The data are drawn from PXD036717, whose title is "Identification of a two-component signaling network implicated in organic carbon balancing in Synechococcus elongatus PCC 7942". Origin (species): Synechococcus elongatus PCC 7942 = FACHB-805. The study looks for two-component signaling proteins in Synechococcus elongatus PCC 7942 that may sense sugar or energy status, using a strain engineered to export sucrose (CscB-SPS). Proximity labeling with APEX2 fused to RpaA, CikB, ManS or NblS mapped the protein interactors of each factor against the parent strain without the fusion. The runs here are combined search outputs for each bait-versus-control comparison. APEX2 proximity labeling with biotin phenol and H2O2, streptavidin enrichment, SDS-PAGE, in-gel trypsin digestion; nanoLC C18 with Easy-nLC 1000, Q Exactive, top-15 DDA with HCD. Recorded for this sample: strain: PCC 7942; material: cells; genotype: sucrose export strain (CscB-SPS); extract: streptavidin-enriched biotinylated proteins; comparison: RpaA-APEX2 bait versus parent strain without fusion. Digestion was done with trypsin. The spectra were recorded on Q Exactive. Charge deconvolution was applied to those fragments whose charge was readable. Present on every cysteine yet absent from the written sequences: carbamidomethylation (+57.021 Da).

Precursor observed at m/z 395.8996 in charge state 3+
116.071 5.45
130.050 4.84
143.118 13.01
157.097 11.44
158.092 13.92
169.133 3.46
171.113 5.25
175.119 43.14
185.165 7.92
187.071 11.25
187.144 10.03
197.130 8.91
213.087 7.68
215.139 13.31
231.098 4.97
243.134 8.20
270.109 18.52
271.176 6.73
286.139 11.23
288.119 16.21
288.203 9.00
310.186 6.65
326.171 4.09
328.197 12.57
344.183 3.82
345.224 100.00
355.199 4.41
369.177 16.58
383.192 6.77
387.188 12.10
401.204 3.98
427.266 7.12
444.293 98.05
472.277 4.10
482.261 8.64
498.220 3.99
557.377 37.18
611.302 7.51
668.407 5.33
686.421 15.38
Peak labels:
- y1+ +R, 175.12
- y2+ +L, 288.20
- y3+ +G, 345.22
- y4+ +V, 444.29
- y5+ +I, 557.38
- y6+ +E, 686.42
- b2+ +VG, 157.10
- b3+ +E, 286.14
- b4+ +T, 387.19
- y1-NH3+, 158.09
- y2-NH3+, 271.18
- y3-NH3+, 328.20
- y4-NH3+, 427.27
- y6-H2O+, 668.41
- b4-H2O+, 369.18
- b5-H2O+, 482.26
- b6-H2O+, 611.30
- internal GL-CO, 143.12
- internal GL, 171.11
- internal GE, 187.07
- internal TI-CO, 187.14
- internal TI-H2O, 197.13
- internal ET-H2O, 213.09
- internal TI, 215.14
- internal ET, 231.10
- internal IE, 243.13
- internal GET-H2O, 270.11
- internal GET, 288.12
- internal ETI-H2O, 326.17
- internal ETI, 344.18
- internal GETI, 401.20
Assignment: VGETIEIVGLR - firm, 99%
PTMs: none
Molecular formula: C52H92N14O17
Calculated mass: 1184.6765 Da
Mass error: +0.4 ppm
Intensity explained: 92%
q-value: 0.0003
From protein: Elongation factor Tu (tuf, P33171)
Position in protein: 249-259
Species: Synechococcus elongatus
Measured neutral mass: 1184.677 Da